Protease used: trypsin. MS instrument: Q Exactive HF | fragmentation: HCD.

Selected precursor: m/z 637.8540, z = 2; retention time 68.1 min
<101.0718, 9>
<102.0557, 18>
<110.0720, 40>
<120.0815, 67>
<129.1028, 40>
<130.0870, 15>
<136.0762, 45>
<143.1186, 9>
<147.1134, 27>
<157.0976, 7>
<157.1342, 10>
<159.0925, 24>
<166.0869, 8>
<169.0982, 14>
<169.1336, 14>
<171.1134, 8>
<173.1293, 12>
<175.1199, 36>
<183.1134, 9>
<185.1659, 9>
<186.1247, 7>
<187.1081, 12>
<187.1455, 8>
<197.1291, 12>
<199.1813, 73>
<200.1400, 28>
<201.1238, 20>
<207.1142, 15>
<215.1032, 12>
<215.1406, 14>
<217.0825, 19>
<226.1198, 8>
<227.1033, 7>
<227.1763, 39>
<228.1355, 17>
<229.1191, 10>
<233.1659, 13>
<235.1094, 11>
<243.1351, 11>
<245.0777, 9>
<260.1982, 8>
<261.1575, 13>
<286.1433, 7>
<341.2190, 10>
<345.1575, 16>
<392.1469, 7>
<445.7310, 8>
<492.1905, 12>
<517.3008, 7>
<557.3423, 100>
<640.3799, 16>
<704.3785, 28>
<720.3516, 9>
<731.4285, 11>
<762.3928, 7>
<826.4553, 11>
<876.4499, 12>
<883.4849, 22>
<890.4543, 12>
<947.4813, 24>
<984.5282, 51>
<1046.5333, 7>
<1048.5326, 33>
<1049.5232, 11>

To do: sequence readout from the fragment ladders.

Taking the precursor at m/z 637.8540 with its charge of 2+, we get a neutral mass of 1273.693 Da.

y ladder, read from the C-terminal end, beginning with water plus a proton (19.018):
y1 175.1199: +156.1021 = R
y ion 557.3423: +382.2224 = residues not identified by this step
y ion 704.3785: +147.0362 = M(+15.99)
y ion 890.4543: +186.0758 = W
y ion 947.4813: +57.0270 = G
y ion 1048.5326: +101.0513 = T
The last y ion falls 226.17 short of MH+, which corresponds to tentatively L/I + L/I

Result: [226.17 Da]TGWM[Oxidation][382.2224 Da]R, incomplete where a mass is shown.

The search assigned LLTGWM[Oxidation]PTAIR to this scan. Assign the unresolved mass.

226.17 = LL (calculated 226.168)
382.2224 = PTAI (calculated 382.222)
The whole peptide comes to 1273.685 Da, against 1273.693 measured.

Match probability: 0.99
Ion assignments:
175.1199 → y1
557.3423 → y5
704.3785 → y6
890.4543 → y7
445.7310 → y7++
947.4813 → y8
1048.5326 → y9
227.1763 → b2
640.3799 → y6-CH4SO
826.4553 → y7-CH4SO
883.4849 → y8-CH4SO
984.5282 → y9-CH4SO
199.1813 → a2
345.1575 → internal TGW
492.1905 → internal TGWM[Oxidation]
159.0925 → imm(W)